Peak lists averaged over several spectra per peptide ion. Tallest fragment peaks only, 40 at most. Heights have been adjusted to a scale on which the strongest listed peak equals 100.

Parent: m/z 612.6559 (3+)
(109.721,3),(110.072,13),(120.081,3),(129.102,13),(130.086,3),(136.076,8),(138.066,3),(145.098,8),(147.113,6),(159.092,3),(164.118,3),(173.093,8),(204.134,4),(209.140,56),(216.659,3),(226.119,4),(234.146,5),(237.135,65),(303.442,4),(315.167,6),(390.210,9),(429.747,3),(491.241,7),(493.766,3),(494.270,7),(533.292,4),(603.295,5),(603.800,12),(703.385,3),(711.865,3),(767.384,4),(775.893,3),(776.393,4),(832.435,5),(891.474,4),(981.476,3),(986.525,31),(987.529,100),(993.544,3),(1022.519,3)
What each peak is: 147.113 = y1 +K; 234.146 = y2 +S; 533.292 = y5 +ALD; 891.474 = y9; 1022.519 = y10 +M; 711.865 = y14++; 775.893 = y15++ +Q; 832.435 = y16++ +I; 173.093 = b2 +TA; 129.102 = y1-H2O; 130.086 = y1-NH3; 767.384 = y15-NH3++; 145.098 = a2; 776.393 = y15++ 13C
Suggested sequence: TAIQNTGKMSTGLALDSK (prob. 90%)
Formula: C76H134N22O28S | Calculated monoisotopic mass: 1834.9459 Da | Backbone bonds with an ion: 8 of 17 | Order not shown by the fragments: T1-A2, N5-K8, S10-L13, A14-D16

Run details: Taxonomy: Escherichia coli. Fragmented by HCD.